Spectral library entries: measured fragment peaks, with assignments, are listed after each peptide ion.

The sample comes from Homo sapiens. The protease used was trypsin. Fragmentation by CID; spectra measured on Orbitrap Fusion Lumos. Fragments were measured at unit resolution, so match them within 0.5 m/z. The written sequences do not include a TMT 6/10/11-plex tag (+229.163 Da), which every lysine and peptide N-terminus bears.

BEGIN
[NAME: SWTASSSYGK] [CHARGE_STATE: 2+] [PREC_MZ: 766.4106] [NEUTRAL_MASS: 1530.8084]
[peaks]
230.32, 30 / 248.22, 135 / 317.18, 39 [b1] / 376.12, 33 [y1]
433.18, 50 [y2] / 503.10, 35 [b2] / 596.34, 47 [y3] / 604.17, 57 [b3]
675.21, 78 [b4] / 683.29, 57 [y4] / 734.19, 49 / 739.75, 67
744.35, 70 [b5-H2O] / 745.08, 34 / 748.58, 80 / 751.20, 30
757.45, 207 [precursor-H2O^2] / 819.35, 51 / 857.34, 92 [y6] / 896.80, 26
928.39, 92 [y7] / 936.30, 28 [b7] / 1016.50, 51 / 1024.71, 112
1025.54, 1000 / 1026.88, 256 / 1027.90, 29 / 1029.37, 84 [y8]
1030.49, 24 [y8 isotope] / 1081.39, 25 [b8-H2O] / 1215.35, 54 [y9] / 1231.31, 25
1302.46, 36 / 1303.44, 25 / 1373.53, 58 / 1374.55, 82
1375.51, 68 / 1376.53, 61 / 1377.55, 64 / 1378.60, 37
END
ID confidence: 99%

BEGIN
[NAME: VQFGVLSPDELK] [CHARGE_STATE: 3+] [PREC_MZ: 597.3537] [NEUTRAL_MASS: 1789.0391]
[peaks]
342.06, 135 / 371.02, 186 / 376.19, 569 [y1] / 398.98, 253
415.71, 1000 [y5^2] / 437.31, 430 [b6^2] / 457.05, 139 [b2] / 459.17, 487 [y6^2]
468.01, 273 / 471.73, 143 [b7-H2O^2] / 480.82, 548 [b7^2] / 482.08, 155
482.99, 230 / 484.30, 143 / 489.40, 391 [y2] / 506.61, 201
515.59, 279 [y7^2] / 526.00, 157 / 540.83, 248 / 546.03, 148
547.71, 210 / 548.52, 205 / 553.17, 147 / 569.15, 152
575.16, 146 / 579.08, 570 / 580.08, 275 / 582.98, 278
585.13, 130 / 588.32, 720 / 591.17, 240 / 651.84, 144
707.96, 550 [b11^2] / 721.00, 201 / 760.32, 268 [b5] / 818.18, 149
830.37, 462 [y5] / 873.35, 268 [b6] / 960.39, 427 [b7] / 961.45, 131 [b7 isotope]
END
ID confidence: 99%

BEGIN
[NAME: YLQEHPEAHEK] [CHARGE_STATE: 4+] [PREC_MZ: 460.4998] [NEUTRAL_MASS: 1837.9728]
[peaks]
230.32, 315 / 244.33, 186 / 248.22, 308 / 321.75, 136 [y3^2]
357.36, 585 / 359.49, 192 / 376.14, 489 [y1] / 377.12, 99 [y1 isotope]
393.40, 124 / 403.00, 150 / 424.62, 132 / 428.71, 200
429.50, 126 / 436.33, 1000 / 437.25, 334 / 439.63, 128
442.06, 152 / 443.14, 134 / 444.40, 112 / 445.67, 620
450.78, 750 [b5^2] / 451.88, 630 / 455.99, 154 [precursor-H2O^4] / 470.30, 856 [y6^2]
488.63, 380 [b10^3] / 494.71, 536 / 505.17, 704 [y2] / 506.16, 231
561.82, 136 / 563.90, 667 [b7^2] / 585.24, 107 / 599.07, 378 [b8^2]
599.77, 294 / 634.32, 100 [b3] / 653.98, 121 / 667.90, 381 [b9^2]
673.22, 300 / 762.31, 229 / 763.25, 408 [b4] / 764.27, 182 [b4 isotope]
END
ID confidence: 99%

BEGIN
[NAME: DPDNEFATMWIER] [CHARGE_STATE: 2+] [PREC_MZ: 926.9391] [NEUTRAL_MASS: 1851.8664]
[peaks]
345.09, 597 [b1] / 346.02, 58 / 551.24, 64 / 557.11, 517 [b3]
558.12, 66 [b3 isotope] / 603.10, 68 [y4] / 671.10, 81 [b4] / 734.27, 100 [y5]
759.79, 57 / 784.19, 55 / 800.21, 215 [b5] / 835.07, 62
877.47, 53 / 898.35, 78 / 903.82, 59 / 904.92, 155
906.26, 176 [y7] / 908.97, 255 / 909.90, 68 / 912.64, 65
914.81, 53 / 917.55, 103 [precursor-H2O^2] / 918.26, 239 / 947.03, 62
1053.53, 207 [y8] / 1119.34, 117 [b8] / 1182.43, 56 [y9] / 1250.30, 142 [b9]
1251.42, 58 [b9 isotope] / 1296.42, 625 [y10] / 1297.49, 323 [y10 isotope] / 1436.50, 95 [b10]
1508.65, 1000 [y12] / 1509.66, 650 [y12 isotope] / 1623.64, 55 / 1678.64, 179 [b12]
1679.66, 95 [b12 isotope] / 1696.64, 101 / 1697.57, 100 / 1698.66, 120
END
ID confidence: 99%